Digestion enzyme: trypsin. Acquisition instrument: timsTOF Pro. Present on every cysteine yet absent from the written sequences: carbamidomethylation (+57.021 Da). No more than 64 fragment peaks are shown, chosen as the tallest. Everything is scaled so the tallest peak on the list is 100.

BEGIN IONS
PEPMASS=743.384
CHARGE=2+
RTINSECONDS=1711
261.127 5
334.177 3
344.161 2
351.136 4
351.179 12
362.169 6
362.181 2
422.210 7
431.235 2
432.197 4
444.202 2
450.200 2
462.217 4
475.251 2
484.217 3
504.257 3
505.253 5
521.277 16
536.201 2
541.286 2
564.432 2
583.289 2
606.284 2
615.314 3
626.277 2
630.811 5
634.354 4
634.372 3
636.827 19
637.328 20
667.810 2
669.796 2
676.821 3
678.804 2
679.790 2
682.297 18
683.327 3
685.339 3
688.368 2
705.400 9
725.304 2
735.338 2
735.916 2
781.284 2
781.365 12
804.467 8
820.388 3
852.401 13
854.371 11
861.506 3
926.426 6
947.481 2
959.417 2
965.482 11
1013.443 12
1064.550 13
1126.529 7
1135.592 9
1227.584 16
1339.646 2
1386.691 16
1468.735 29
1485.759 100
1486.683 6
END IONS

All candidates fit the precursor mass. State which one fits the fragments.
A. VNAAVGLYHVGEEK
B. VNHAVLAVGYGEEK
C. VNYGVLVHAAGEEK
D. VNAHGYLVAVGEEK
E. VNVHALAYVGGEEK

Candidate B. Matching b and y ions: 5 for A, 17 for B, 5 for C, 7 for D and 11 for E.

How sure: very strong
Peak annotations:
| m/z | ion |
|---|---|
| 351.179 | b3 |
| 422.210 | b4 |
| 444.202 | y4-H2O |
| 462.217 | y4 |
| 504.257 | b5-NH3 |
| 521.277 | b5 |
| 541.286 | b11++ |
| 634.372 | b6 |
| 636.827 | y12++ |
| 637.328 | y12++ isotope |
| 682.297 | y6 |
| 685.339 | y13-NH3++ |
| 688.368 | b7-NH3 |
| 705.400 | b7 |
| 781.365 | y7 |
| 804.467 | b8 |
| 852.401 | y8 |
| 947.481 | y9-H2O |
| 965.482 | y9 |
| 1064.550 | y10 |
| 1135.592 | y11 |
| 1339.646 | b13 |
| 1386.691 | y13 |
| 1485.759 | precursor |